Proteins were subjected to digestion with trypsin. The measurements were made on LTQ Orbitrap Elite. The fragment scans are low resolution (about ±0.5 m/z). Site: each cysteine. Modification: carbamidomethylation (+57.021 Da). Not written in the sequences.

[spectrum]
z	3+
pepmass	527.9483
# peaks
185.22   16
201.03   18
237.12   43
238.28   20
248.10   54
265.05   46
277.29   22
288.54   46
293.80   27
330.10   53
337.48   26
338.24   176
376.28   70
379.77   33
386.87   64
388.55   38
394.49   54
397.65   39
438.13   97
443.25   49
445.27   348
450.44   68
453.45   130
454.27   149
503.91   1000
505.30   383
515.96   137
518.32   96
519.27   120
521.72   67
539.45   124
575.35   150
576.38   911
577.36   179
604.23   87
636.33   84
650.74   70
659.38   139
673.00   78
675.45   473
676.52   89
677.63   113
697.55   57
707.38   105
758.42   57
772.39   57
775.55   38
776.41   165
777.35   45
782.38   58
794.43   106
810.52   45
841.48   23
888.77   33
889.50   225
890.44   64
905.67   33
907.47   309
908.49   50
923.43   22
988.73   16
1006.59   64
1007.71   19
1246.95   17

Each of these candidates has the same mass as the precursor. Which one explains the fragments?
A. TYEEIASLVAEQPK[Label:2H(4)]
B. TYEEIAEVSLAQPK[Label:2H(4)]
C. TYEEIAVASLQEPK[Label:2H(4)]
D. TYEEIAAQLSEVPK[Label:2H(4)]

A, peptide TYEEIASLVAEQPK[Label:2H(4)]. b and y ions matched: 16 for A, 8 for B, 10 for C and 10 for D.

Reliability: 99%
Peak labels: [(237.12, "a2"), (265.05, "b2"), (338.24, "y6²⁺"), (376.28, "y3"), (397.65, "b7²⁺"), (438.13, "y8²⁺"), (445.27, "b8-H2O²⁺"), (454.27, "b8²⁺"), (503.91, "b9²⁺"), (505.30, "y4"), (539.45, "b10²⁺"), (576.38, "y5"), (577.36, "y5 iso1"), (604.23, "b11²⁺"), (636.33, "b5"), (659.38, "y12²⁺"), (675.45, "y6"), (676.52, "y6 iso1"), (707.38, "b6"), (776.41, "b7-H2O"), (777.35, "b7-H2O iso1"), (794.43, "b7"), (889.50, "b8-H2O"), (890.44, "b8-H2O iso1"), (907.47, "b8"), (908.49, "b8 iso1"), (1006.59, "b9"), (1007.71, "b9 iso1")]